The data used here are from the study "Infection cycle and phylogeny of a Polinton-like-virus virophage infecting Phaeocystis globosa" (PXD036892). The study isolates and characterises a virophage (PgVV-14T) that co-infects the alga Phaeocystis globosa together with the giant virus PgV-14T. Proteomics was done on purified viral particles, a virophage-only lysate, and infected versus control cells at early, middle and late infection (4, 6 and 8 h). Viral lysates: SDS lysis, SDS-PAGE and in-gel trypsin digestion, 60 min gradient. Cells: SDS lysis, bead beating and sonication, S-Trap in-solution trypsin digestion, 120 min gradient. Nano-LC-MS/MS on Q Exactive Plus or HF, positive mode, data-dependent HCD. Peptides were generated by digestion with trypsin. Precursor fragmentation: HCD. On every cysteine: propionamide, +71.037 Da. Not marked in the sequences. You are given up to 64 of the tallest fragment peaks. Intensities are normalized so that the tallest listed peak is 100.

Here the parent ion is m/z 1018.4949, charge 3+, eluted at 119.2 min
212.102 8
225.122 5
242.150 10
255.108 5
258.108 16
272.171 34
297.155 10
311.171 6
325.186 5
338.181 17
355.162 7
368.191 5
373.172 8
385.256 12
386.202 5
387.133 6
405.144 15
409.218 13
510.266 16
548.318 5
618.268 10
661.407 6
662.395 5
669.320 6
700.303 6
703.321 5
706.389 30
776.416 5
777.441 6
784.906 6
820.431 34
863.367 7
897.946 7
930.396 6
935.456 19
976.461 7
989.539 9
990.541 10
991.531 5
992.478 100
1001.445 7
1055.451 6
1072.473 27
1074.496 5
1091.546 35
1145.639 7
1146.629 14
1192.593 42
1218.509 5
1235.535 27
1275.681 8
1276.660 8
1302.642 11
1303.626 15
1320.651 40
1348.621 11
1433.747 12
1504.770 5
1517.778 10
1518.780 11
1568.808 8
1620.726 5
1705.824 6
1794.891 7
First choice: N(deam)GISPAQNM(ox)AAYLGGSAIQTVGDNPVTAYR
Match confidence: 0.80
Other candidates: none
Precursor neutral mass: 3052.463 Da
Matched peaks:
internal NP 212.102
internal IQ 242.150
internal PAQ 297.155
internal NPV 311.171
y(2) 338.181
b(4)-H2O 355.162
b(4) 373.172
internal QTVG 386.202
y(3) 409.218
y(4) 510.266
b(7) 669.320
y(6) 706.389
y(7) 820.431
b(9) 930.396
y(8) 935.456
y(9) 992.478
b(11)-NH3 1055.451
b(11) 1072.473
y(10) 1091.546
y(11) 1192.593
b(12)-NH3 1218.509
b(12) 1235.535
y(12)-H2O 1302.642
y(12)-NH3 1303.626
y(12) 1320.651
b(13) 1348.621
y(13) 1433.747
y(14) 1504.770
b(17) 1620.726